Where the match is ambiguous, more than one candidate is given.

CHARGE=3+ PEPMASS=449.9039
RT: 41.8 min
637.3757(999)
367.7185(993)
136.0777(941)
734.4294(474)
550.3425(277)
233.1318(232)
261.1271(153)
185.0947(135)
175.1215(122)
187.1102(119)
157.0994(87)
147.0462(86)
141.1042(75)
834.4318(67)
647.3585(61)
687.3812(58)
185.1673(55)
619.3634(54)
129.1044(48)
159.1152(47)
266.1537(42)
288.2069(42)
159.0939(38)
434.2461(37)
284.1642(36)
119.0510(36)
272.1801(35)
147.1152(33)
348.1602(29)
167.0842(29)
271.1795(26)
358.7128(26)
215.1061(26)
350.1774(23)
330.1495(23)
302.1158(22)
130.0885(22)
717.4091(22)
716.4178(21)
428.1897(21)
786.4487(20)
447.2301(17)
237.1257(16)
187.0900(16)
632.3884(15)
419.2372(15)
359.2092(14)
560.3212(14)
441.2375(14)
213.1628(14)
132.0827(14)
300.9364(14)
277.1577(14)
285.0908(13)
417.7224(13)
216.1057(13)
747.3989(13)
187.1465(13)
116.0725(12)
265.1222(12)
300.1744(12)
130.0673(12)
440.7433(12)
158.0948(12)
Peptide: LWDVSDEDLKK
Conf.: very likely
Other candidates: -
PTMs: none | Theoretical neutral mass: 1346.6718 Da | Error: +13.4 ppm | Matched intensity: 4% | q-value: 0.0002 | Protein's organism: Brochothrix thermosphacta
Peak labels: 130.0885 y1-NH3; 147.1152 y1; 159.0939 imm W; 272.1801 a2; 300.1744 b2; 350.1774 y9³⁺; 747.3989 y6; 834.4318 y7

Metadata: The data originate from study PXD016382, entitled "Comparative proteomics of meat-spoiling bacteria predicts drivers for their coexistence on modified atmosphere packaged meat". The sample: material: bacterial cells; medium: meat simulation medium; time: exponential growth phase. Proteolysis: trypsin. The instrument was Q Exactive HF-X, and the fragmentation method was HCD.